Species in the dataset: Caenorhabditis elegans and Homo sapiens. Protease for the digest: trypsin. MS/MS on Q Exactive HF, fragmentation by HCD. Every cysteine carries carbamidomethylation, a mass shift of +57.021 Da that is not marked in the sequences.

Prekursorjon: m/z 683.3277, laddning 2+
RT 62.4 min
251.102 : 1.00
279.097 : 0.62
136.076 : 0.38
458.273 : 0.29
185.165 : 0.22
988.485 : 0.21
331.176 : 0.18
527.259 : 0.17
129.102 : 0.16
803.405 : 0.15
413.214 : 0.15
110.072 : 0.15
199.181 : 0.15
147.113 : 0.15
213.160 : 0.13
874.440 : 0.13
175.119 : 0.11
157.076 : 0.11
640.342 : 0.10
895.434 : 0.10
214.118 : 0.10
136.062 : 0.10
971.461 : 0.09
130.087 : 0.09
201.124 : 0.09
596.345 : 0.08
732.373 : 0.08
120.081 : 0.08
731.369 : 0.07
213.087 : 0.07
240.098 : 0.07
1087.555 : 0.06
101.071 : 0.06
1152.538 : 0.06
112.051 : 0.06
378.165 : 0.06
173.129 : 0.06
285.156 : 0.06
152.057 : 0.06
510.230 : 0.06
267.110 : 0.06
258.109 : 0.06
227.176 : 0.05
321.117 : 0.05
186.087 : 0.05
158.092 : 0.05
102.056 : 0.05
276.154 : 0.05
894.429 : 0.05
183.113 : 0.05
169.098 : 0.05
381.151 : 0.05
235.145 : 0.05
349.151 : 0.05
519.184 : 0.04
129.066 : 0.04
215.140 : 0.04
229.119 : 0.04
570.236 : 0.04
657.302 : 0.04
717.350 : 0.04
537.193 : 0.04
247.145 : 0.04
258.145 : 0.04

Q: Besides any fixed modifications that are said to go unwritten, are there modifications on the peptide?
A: None to report.

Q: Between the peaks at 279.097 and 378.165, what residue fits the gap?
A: Subtraction gives 99.068, which matches the residue mass of valine (V) (99.068).

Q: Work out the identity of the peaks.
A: 102.056 [imm E], 110.072 [imm H], 129.102 [y1-H2O], 130.087 [y1-NH3], 136.076 [imm Y], 147.113 [y1], 158.092 [NA-CO internal], 186.087 [NA internal], 214.118 [VN internal], 251.102 [a2], 258.145 [y2-H2O], 267.110 [HE internal], 276.154 [y2], 279.097 [b2], 285.156 [VNA internal], 349.151 [NAY internal], 378.165 [b3], 381.151 [NHE internal], 413.214 [y3], 510.230 [y4-NH3], 527.259 [y4], 640.342 [y5], 803.405 [y6], 874.440 [y7], 971.461 [y8-NH3], 988.485 [y8], 1087.555 [y9]

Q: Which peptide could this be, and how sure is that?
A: DYVNAYINHEK
Chance of being right: 99%

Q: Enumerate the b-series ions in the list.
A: b2 and b3.

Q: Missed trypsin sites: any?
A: None.

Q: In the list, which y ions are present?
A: y1, y2, y3, y4, y5, y6, y7, y8 and y9.

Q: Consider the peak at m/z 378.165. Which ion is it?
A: m/z 378.165 is b3: the first 3 residues (DYV), charge 1+.